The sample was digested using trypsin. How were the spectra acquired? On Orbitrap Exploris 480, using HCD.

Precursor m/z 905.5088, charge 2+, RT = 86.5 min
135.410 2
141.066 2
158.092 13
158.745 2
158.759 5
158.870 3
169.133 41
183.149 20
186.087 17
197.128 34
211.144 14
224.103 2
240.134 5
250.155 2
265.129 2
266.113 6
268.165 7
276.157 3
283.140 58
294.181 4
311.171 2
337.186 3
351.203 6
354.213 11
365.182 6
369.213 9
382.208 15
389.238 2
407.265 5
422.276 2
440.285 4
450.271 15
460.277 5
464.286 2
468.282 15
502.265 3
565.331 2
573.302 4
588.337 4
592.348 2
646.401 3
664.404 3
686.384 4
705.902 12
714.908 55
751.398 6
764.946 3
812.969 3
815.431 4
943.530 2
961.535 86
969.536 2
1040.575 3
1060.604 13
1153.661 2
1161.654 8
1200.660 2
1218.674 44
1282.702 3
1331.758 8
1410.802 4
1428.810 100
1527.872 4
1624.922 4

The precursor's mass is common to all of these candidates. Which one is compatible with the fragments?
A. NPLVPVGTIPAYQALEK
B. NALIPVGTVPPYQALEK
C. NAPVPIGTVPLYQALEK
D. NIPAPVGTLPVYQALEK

Option C, NAPVPIGTVPLYQALEK.

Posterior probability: 0.99
Marked peaks: a2 158.092, internal PV-CO 169.133, internal PI-CO 183.149, b2 186.087, internal PV 197.128, internal PI 211.144, b3-H2O 265.129, b3-NH3 266.113, internal APV 268.165, y2 276.157, b3 283.140, internal PVP 294.181, a4 354.213, b4-NH3 365.182, internal PIGT 369.213, b4 382.208, y3 389.238, internal PVPI 407.265, y4 460.277, internal PVPIG 464.286, internal PIGTV 468.282, internal PLYQ 502.265, internal PVPIGT 565.331, internal PLYQA 573.302, y5 588.337, b6 592.348, internal PLYQAL 686.384, y13-H2O 2+ 705.902, y13 2+ 714.908, y6 751.398, y15 2+ 812.969, y8-H2O 943.530, y8 961.535, y9 1060.604, y10 1161.654, y11-H2O 1200.660, y11 1218.674, y12 1331.758, y13-H2O 1410.802, y13 1428.810, y14 1527.872, y15 1624.922